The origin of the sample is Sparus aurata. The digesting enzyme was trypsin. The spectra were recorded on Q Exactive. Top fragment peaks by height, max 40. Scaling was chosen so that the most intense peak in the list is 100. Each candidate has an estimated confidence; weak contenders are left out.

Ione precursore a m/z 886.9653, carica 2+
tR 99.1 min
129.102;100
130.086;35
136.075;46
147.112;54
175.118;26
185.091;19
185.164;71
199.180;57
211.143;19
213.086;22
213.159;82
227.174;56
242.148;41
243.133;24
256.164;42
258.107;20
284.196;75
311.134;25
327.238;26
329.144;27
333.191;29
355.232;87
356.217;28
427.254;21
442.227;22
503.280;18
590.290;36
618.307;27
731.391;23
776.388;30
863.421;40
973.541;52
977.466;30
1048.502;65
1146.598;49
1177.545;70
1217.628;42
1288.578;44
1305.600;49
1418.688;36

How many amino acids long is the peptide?
Residue count: 16.

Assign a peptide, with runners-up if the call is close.
LVAALQEANSSVEQWK
Confidence: 0.99

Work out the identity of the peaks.
y1-H2O+ 129.102, y1-NH3+ 130.086, y1+ 147.112, a2+ 185.164, b2+ 213.159, int LQ 242.148, int AAL 256.164, int QE 258.107, b3+ 284.196, int QEA-H2O 311.134, a4+ 327.238, int QEA 329.144, y2+ 333.191, b4+ 355.232, int ALQE 442.227, y4+ 590.290, y6+ 776.388, y7+ 863.421, y8+ 977.466, y9+ 1048.502, y10+ 1177.545, y11-NH3+ 1288.578, y11+ 1305.600, y12+ 1418.688

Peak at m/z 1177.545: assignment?
m/z 1177.545 is y10+: the last 10 residues (EANSSVEQWK), charge 1+.

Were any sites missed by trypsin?
No, none.

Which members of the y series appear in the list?
y1, y2, y4, y6, y7, y8, y9, y10, y11 and y12.